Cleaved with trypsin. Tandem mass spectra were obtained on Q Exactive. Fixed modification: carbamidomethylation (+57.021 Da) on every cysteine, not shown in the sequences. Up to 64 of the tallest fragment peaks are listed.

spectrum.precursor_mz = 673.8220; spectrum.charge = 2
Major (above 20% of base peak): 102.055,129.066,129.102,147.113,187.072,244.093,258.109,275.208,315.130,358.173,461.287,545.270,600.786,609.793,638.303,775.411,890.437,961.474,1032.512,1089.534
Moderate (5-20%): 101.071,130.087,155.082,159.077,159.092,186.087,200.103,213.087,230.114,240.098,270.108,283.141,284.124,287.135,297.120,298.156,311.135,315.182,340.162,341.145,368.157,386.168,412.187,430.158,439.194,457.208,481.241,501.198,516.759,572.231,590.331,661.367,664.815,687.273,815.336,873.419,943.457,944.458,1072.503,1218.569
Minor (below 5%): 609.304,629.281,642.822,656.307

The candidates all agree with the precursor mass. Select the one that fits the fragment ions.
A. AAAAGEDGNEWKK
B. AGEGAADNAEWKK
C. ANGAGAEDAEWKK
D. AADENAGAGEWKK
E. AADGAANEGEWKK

Candidate B.

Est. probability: 0.99
Explained peaks:
a2 101.071
imm(E) 102.055
b2 129.066
y1-H2O 129.102
y1-NH3 130.087
y1 147.113
int. GE-CO 159.077
imm(W) 159.092
int. NA 186.087
int. GE 187.072
int. GAA 200.103
a3 230.114
b3-H2O 240.098
int. GEG 244.093
b3 258.109
y2 275.208
a4 287.135
b4-H2O 297.120
b4 315.130
int. WK 315.182
a5 358.173
b5-H2O 368.157
b5 386.168
int. DNAE 430.158
b6-H2O 439.194
b6 457.208
y3 461.287
y8²⁺ 481.241
y9²⁺ 516.759
y10²⁺ 545.270
b7 572.231
y4 590.331
y11-H2O²⁺ 600.786
y11²⁺ 609.793
y12²⁺ 638.303
y5 661.367
p-H2O²⁺ 664.815
y6 775.411
y7-NH3 873.419
y7 890.437
y8-H2O 943.457
y8 961.474
y9 1032.512
y10-NH3 1072.503
y10 1089.534
y11 1218.569